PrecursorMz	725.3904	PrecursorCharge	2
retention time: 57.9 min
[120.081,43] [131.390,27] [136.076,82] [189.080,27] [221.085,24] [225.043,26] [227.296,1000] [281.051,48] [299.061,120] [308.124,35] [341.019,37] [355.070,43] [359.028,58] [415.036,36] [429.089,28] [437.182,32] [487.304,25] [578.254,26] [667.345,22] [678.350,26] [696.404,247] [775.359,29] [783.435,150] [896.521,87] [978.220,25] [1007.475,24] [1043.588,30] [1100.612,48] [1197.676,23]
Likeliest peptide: VSYGFLSPPQLNK
Match confidence: strong
Close rivals: -
Formula: C68H104N16O19 | Monoisotopic mass: 1448.7664 Da | Backbone bonds with an ion: 5 of 12 | Source protein: Ectonucleotide pyrophosphatase/phosphodiesterase family member 1 (ENPP1, P22413) | Residues: 735-747 | Species: Homo sapiens | Neutral mass: 1448.766 Da
Fragment assignments: 696.40: y6 | 783.44: y7 | 896.52: y8 | 136.08: immonium Y | 1100.61: y10 | 120.08: immonium F | 308.12: internal-SYG | 1043.59: y9 | 667.35: b6

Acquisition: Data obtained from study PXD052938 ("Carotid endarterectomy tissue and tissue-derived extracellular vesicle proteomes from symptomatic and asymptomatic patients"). The biological material was derived from Homo sapiens. Proteins were cut into peptides with trypsin. Mass spectrometer: Orbitrap Exploris 480. Fragmentation method: HCD.